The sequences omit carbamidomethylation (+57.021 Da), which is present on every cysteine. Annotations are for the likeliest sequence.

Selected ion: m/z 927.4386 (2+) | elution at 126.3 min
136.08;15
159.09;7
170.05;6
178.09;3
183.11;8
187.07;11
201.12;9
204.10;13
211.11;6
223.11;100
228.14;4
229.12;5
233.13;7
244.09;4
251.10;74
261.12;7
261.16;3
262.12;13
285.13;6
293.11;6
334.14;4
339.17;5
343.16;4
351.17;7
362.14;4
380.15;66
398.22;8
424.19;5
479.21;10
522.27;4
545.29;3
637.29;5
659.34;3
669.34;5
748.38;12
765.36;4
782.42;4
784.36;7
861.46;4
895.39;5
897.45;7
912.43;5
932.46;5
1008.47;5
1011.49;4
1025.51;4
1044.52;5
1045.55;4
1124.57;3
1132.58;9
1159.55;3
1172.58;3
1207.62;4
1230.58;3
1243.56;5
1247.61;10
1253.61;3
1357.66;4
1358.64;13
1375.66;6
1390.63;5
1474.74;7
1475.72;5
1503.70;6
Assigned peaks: 204.10 (y2), 351.17 (y3), 748.38 (y6), 861.46 (y7), 1132.58 (y10), 1247.61 (y11), 1375.66 (y12), 1474.74 (y13), 251.10 (b2), 380.15 (b3), 479.21 (b4), 1243.56 (b11), 1390.63 (b12), 1503.70 (b13), 187.07 (y2-17), 334.14 (y3-17), 1230.58 (y11-17), 1357.66 (y12-18), 1358.64 (y12-17), 362.14 (b3-18), 223.11 (a2), 1475.72 (a13), 201.12 (internal EV-28), 211.11 (internal EV-18), 228.14 (internal VQ), 229.12 (internal EV), 244.09 (internal QD), 261.16 (internal FL), 262.12 (internal FN), 285.13 (internal HF), 293.11 (internal YE), 343.16 (internal VQD), 398.22 (internal LHF), 522.27 (internal FLFN), 545.29 (internal HFLF), 136.08 (Imm-Y)
Best candidate: SYEVQDGDVLHFLFNA 99%
Formula: C85H120N20O27
Intensity explained: 77%
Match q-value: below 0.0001
Observed mass: 1852.863 Da
Order not shown by the fragments: S1-Y2, G7-V9, N15-A16

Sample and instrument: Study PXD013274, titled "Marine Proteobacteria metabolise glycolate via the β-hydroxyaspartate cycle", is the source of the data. Derived from Paracoccus denitrificans PD1222. Conditions of this sample: strain: PD1222; material: cells; time: mid-exponential phase; extract: SDS lysate, tryptic peptides (SP3). Peptides were produced with trypsin as the protease. Data acquired on Q Exactive.